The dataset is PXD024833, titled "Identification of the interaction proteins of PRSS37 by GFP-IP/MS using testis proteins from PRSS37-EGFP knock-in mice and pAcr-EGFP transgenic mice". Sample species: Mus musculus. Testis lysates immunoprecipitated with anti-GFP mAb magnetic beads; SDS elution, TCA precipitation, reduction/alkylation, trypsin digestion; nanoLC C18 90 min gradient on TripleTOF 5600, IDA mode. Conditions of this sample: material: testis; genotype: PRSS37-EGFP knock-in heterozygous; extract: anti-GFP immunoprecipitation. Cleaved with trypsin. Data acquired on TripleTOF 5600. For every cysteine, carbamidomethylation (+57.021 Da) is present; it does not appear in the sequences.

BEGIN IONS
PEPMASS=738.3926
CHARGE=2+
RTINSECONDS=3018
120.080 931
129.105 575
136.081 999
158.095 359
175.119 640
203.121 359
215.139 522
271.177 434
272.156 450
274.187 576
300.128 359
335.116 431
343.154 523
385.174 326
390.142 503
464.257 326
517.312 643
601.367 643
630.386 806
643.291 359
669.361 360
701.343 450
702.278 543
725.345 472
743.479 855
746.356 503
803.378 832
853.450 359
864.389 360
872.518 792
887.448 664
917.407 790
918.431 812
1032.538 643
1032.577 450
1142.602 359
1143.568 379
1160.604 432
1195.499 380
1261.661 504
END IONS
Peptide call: LTTQCELLTQLR
Posterior probability: 99%
Mods: only the fixed ones
Calculated mass: 1474.7814 Da
Mass error: -7.3 ppm
Bonds covered: 8 of 11
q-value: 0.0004
Taxon: Mus musculus
Ion assignments:
743.479,y6
630.386,y5
872.518,y7
517.312,y4
1032.538,y8
175.119,y1
215.139,b2
1261.661,y10
390.142,TQC internal
271.177,y2-NH3
1160.604,y9
1143.568,y9-NH3
158.095,y1-NH3
1142.602,y9-H2O